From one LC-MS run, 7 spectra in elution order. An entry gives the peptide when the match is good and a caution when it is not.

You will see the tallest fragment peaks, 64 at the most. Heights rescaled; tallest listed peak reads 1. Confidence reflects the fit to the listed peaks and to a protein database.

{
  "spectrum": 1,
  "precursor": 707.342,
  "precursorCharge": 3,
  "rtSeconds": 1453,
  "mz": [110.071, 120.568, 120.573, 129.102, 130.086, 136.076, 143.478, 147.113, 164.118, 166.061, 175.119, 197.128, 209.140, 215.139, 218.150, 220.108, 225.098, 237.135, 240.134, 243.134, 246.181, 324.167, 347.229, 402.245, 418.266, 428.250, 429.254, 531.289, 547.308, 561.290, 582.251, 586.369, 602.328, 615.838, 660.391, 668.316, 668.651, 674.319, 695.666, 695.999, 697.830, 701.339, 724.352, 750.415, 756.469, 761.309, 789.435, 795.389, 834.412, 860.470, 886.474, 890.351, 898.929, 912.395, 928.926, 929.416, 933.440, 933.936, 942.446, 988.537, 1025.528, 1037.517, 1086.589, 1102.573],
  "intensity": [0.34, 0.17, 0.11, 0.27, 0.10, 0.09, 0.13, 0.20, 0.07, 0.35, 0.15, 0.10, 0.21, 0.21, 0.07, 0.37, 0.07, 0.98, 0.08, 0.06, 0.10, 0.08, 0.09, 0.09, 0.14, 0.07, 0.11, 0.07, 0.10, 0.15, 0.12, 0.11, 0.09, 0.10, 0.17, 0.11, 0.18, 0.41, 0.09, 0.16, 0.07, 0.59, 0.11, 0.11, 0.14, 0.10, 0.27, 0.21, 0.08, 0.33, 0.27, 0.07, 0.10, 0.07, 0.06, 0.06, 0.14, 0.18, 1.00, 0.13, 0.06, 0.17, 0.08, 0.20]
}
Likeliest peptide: no confident match

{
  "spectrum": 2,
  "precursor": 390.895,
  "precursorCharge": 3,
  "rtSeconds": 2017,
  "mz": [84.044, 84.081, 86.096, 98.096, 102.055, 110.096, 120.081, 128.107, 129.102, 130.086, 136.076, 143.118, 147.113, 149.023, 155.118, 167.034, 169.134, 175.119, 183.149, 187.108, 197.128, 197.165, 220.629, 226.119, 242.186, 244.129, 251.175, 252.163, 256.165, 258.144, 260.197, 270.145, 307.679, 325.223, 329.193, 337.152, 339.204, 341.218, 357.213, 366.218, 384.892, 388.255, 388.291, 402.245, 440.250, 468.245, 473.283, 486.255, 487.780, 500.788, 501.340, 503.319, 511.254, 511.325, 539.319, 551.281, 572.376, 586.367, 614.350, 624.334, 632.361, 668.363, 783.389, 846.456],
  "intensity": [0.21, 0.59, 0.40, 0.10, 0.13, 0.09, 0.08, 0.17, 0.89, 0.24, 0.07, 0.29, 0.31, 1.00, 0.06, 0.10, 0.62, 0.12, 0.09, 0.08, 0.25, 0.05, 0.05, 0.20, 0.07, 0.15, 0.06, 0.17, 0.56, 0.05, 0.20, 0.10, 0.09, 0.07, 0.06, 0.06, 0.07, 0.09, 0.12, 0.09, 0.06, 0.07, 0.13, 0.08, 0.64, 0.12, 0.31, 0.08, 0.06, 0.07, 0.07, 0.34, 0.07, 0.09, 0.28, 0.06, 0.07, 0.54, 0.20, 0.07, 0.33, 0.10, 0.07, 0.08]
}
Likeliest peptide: T[-18.0106]LKDVEDKIK, 85%
Fragment matches:
| m/z | ion |
|---|---|
| 84.044 | imm E-H2O |
| 84.081 | imm K-NH3 |
| 86.096 | imm L/I |
| 102.055 | imm E |
| 129.102 | y1-H2O |
| 130.086 | y1-NH3 |
| 147.113 | y1 |
| 169.134 | a2 |
| 197.128 | b2 |
| 220.629 | b4(2+) |
| 242.186 | y2-H2O |
| 244.129 | internal KD |
| 252.163 | y4(2+) |
| 260.197 | y2 |
| 307.679 | y5-H2O(2+) |
| 325.223 | b3 |
| 357.213 | y6-H2O(2+) |
| 366.218 | y6(2+) |
| 384.892 | precursor-H2O(3+) |
| 388.291 | y3 |
| 440.250 | b4 |
| 486.255 | internal EDKI |
| 487.780 | y8(2+) |
| 503.319 | y4 |
| 511.325 | a5 |
| 539.319 | b5 |
| 614.350 | y5-H2O |
| 632.361 | y5 |
| 668.363 | b6 |
| 783.389 | b7 |
| 846.456 | y7 |

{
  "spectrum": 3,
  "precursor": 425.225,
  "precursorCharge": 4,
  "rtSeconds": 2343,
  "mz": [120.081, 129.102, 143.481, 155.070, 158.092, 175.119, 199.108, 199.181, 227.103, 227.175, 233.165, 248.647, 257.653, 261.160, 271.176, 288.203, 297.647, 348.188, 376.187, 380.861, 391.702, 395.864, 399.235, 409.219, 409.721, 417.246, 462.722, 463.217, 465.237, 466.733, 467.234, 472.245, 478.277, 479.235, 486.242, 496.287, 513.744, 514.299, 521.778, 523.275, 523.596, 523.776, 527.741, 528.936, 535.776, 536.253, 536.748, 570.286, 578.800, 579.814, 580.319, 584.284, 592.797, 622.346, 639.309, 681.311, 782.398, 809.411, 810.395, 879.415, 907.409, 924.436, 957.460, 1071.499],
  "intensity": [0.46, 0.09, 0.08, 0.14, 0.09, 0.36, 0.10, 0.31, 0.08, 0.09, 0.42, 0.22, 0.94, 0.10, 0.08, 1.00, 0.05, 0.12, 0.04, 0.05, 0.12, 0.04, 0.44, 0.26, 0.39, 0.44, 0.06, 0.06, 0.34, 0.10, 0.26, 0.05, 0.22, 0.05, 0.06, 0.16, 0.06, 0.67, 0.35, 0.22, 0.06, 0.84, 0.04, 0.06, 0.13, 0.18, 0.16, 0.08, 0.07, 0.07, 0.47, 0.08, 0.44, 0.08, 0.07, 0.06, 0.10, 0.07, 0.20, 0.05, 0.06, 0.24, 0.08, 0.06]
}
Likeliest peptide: LFDKIH[+57.0215]C[+57.0215]VNPEIR, 30%; or LFDK[+57.0215]IHC[+57.0215]VNPEIR, 30%; or [+57.0215]-LFDKIHC[+57.0215]VNPEIR, 10%
Fragment matches (first sequence):
| m/z | ion |
|---|---|
| 120.081 | imm F |
| 158.092 | y1-NH3 |
| 175.119 | y1 |
| 199.108 | internal PE-CO |
| 227.103 | internal PE |
| 233.165 | a2 |
| 248.647 | y4-H2O(2+) |
| 257.653 | y4(2+) |
| 261.160 | b2 |
| 271.176 | y2-NH3 |
| 288.203 | y2 |
| 348.188 | a3 |
| 376.187 | b3 |
| 399.235 | y3-H2O |
| 417.246 | y3 |
| 486.242 | b7(2+) |
| 496.287 | y4-H2O |
| 514.299 | y4 |
| 528.936 | y12(3+) |
| 535.776 | b8(2+) |
| 584.284 | b9-NH3(2+) |
| 592.797 | b9(2+) |

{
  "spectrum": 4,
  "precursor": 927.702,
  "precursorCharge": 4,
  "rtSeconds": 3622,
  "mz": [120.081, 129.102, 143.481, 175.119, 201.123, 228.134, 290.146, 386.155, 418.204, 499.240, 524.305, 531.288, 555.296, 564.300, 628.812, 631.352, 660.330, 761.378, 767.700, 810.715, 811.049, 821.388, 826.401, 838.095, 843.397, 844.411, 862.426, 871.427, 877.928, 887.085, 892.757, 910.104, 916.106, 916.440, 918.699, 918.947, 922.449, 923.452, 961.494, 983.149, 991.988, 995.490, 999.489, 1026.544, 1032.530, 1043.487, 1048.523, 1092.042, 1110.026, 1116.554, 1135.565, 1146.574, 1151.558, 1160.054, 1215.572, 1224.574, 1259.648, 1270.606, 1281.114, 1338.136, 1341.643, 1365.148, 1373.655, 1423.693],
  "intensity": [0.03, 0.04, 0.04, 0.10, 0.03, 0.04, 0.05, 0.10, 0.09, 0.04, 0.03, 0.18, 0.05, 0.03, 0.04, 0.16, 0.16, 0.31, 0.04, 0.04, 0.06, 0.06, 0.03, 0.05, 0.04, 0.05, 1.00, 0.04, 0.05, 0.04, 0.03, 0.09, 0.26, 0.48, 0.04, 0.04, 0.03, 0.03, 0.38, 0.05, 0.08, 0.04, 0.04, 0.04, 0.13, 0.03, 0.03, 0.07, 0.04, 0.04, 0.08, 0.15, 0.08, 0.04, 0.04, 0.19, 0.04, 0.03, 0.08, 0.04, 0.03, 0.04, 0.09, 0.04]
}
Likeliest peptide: [+43.0058]-VDELKGTLQTMM[+15.9949]AENIRDNTELNAVTTELQDR, 20%; or VDELK[+43.0058]GTLQTMM[+15.9949]AENIRDNTELNAVTTELQDR, 5%; or VDELK[+43.0058]GTLQTM[+15.9949]MAENIRDNTELNAVTTELQDR, 5%
Fragment matches (first sequence):
| m/z | ion |
|---|---|
| 175.119 | y1 |
| 201.123 | internal VT |
| 228.134 | internal NI |
| 290.146 | y2 |
| 418.204 | y3 |
| 531.288 | y4 |
| 660.330 | y5 |
| 761.378 | y6 |
| 844.411 | y7-H2O |
| 862.426 | y7 |
| 892.757 | b23(3+) |
| 916.440 | b24(3+) |
| 923.452 | precursor-NH3(4+) |
| 961.494 | y8 |
| 983.149 | b26(3+) |
| 995.490 | b17(2+) |
| 1032.530 | y9 |
| 1110.026 | b19(2+) |
| 1146.574 | y10 |
| 1151.558 | y20(2+) |
| 1365.148 | b24-H2O(2+) |
| 1423.693 | b25(2+) |

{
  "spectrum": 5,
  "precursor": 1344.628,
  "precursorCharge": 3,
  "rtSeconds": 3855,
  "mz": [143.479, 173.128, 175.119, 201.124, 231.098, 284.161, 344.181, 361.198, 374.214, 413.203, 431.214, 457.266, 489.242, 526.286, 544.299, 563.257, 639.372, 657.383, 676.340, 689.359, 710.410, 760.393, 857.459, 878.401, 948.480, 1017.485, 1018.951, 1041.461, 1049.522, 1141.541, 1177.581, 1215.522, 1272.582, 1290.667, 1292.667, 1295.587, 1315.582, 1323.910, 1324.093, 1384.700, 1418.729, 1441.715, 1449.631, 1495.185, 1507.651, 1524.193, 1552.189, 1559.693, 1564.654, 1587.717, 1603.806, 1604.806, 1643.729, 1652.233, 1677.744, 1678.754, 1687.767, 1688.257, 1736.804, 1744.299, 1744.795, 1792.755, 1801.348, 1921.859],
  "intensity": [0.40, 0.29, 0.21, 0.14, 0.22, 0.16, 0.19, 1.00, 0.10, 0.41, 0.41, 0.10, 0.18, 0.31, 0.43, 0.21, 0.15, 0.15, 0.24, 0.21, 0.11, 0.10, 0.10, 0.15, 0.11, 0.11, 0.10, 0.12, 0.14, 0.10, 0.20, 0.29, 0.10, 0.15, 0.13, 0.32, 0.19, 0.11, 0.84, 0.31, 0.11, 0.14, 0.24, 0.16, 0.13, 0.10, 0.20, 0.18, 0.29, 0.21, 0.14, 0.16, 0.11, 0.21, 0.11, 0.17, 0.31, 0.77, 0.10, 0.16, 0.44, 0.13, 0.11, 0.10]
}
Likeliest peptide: SITEIIAEADNNIPSEQIDK[+58.0055]DIDSFSSYSDISDWR, 55%
Fragment matches:
| m/z | ion |
|---|---|
| 173.128 | a2 |
| 175.119 | y1 |
| 201.124 | b2 |
| 231.098 | internal TE |
| 284.161 | b3-H2O |
| 344.181 | internal ITE |
| 361.198 | y2 |
| 413.203 | b4-H2O |
| 431.214 | b4 |
| 457.266 | internal ITEI |
| 526.286 | b5-H2O |
| 544.299 | b5 |
| 563.257 | y4 |
| 639.372 | b6-H2O |
| 657.383 | b6 |
| 676.340 | y5 |
| 710.410 | b7-H2O |
| 857.459 | b8 |
| 878.401 | y7 |
| 1041.461 | y8 |
| 1215.522 | y10 |
| 1315.582 | y22-H2O(2+) |
| 1384.700 | b13 |
| 1449.631 | y12 |
| 1495.185 | y25(2+) |
| 1564.654 | y13 |
| 1643.729 | y28-H2O(2+) |
| 1677.744 | y14 |
| 1678.754 | b30(2+) |
| 1688.257 | y29(2+) |
| 1744.795 | y30(2+) |
| 1792.755 | y15 |
| 1801.348 | y31(2+) |

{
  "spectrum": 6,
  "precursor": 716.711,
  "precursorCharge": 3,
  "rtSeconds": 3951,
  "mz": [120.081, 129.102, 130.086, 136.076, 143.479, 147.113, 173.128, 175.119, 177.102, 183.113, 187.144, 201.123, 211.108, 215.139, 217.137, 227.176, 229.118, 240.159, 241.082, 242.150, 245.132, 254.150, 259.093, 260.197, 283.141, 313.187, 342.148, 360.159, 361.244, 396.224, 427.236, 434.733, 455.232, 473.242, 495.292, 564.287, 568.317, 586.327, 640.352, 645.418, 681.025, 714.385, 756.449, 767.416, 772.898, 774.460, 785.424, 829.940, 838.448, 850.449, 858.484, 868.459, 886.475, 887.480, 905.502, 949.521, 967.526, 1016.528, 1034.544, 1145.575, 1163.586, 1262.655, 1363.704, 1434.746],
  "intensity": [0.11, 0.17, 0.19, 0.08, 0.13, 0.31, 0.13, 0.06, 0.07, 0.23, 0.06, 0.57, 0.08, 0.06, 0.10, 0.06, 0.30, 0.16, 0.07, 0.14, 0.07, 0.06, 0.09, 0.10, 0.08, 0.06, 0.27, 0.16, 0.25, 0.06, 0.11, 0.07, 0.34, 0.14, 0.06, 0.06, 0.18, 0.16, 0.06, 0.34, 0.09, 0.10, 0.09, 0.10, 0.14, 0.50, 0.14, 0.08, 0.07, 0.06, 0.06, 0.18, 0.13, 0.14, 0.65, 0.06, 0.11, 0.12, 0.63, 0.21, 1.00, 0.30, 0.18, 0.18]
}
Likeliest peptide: EVMLLQATVEEMEKT[+27.9949]IKK, 35%; or EVMLLQATVEEMEKTIK[+27.9949]K, 30%; or EVMLLQATVEEMEK[+27.9949]TIKK, 25%
Fragment matches (first sequence):
| m/z | ion |
|---|---|
| 129.102 | y1-H2O |
| 130.086 | y1-NH3 |
| 147.113 | y1 |
| 201.123 | a2 |
| 211.108 | b2-H2O |
| 217.137 | internal ML-CO |
| 227.176 | internal LL |
| 229.118 | b2 |
| 241.082 | internal EE-H2O |
| 242.150 | internal LQ |
| 245.132 | internal ML |
| 259.093 | internal EE |
| 313.187 | internal LQA |
| 342.148 | b3-H2O |
| 360.159 | b3 |
| 455.232 | b4-H2O |
| 473.242 | b4 |
| 568.317 | b5-H2O |
| 586.327 | b5 |
| 645.418 | y5 |
| 714.385 | b6 |
| 756.449 | y6-H2O |
| 767.416 | b7-H2O |
| 772.898 | y13-H2O(2+) |
| 774.460 | y6 |
| 785.424 | b7 |
| 829.940 | y14-NH3(2+) |
| 838.448 | y14(2+) |
| 868.459 | b8-H2O |
| 886.475 | b8 |
| 887.480 | b8 isotope |
| 905.502 | y7 |
| 967.526 | b9-H2O |
| 1016.528 | y8-H2O |
| 1034.544 | y8 |
| 1145.575 | y9-H2O |
| 1163.586 | y9 |
| 1262.655 | y10 |
| 1363.704 | y11 |
| 1434.746 | y12 |

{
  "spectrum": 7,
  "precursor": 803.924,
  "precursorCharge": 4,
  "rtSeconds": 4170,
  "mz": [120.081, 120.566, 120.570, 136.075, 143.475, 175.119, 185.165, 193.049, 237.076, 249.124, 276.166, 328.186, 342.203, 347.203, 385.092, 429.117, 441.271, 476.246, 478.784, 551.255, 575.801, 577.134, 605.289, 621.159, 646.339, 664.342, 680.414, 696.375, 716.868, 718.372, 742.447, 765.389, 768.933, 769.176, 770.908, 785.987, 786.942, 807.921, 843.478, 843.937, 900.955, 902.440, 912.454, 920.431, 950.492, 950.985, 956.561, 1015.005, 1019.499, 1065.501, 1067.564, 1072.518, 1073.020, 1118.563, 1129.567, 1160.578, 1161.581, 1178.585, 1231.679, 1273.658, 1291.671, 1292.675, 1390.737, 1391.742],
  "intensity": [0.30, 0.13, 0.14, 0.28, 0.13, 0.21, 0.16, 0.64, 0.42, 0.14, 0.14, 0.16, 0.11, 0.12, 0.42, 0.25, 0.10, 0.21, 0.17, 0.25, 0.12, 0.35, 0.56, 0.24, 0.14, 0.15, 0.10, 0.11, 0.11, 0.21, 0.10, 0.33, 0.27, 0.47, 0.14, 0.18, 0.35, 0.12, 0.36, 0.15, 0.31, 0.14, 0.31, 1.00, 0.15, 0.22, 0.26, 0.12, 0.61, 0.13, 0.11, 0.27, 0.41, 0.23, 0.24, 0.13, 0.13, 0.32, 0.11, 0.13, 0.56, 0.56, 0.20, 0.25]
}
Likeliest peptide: no confident match

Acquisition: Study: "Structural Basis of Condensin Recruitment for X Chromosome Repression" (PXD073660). This sample is of Caenorhabditis elegans origin. The study asks how the C. elegans dosage compensation condensin IDC is recruited to the X chromosomes and identifies SDC-3 as an adaptor binding the DPY-27 elbow. Purified recombinant condensin IDC subcomplexes and SDC-3 fragments were cross-linked with BS3 and analysed by cross-linking mass spectrometry to support cryo-EM structural modelling. Sample details: treatment: BS3 cross-linking; dose: 0.5 mM BS3; extract: in-gel trypsin digest of cross-linked bands. Proteolytic enzyme: trypsin. Tandem mass spectra were obtained on Orbitrap Ascend.